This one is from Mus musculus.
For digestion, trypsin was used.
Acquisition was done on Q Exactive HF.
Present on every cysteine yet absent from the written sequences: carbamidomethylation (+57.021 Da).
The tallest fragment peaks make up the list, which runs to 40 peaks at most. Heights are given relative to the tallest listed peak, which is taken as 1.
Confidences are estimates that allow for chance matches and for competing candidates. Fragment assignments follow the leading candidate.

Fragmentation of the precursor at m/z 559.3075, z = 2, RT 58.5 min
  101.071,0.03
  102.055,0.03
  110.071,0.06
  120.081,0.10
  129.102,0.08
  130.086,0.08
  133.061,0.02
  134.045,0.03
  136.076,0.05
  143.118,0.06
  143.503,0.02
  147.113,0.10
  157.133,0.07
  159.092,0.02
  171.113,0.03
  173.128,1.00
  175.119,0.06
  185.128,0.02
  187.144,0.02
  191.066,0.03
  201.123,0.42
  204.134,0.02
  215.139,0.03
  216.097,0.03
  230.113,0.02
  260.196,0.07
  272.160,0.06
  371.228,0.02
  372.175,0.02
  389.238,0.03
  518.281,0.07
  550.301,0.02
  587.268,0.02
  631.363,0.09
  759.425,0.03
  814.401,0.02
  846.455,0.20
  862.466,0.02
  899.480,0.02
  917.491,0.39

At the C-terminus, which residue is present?
Lysine [K].

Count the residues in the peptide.
The peptide has 10 residues.

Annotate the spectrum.
* 147.113 = y1
* 260.196 = y2
* 389.238 = y3
* 518.281 = y4
* 631.363 = y5
* 759.425 = y6
* 846.455 = y7
* 917.491 = y8
* 201.123 = b2
* 272.160 = b3
* 129.102 = y1-H2O
* 130.086 = y1-NH3
* 371.228 = y3-H2O
* 899.480 = y8-H2O
* 173.128 = a2
* 550.301 = precursor-H2O++
* 157.133 = internal-LA-CO
* 185.128 = internal-LA
* 216.097 = internal-SQ
* 372.175 = internal-LEE
* 101.071 = immonium Q
* 102.055 = immonium E

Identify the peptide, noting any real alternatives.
{"SLASQLEEIK": "99%"}

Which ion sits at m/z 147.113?
That's y1 at m/z 147.113, in other words the last residue (K), charge 1+.

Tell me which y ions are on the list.
y1, y2, y3, y4, y5, y6, y7 and y8.

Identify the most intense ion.
m/z 173.128 is assigned as a2, that is, the first 2 residues (SL), charge 1+, minus CO.

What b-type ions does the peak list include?
b2 and b3.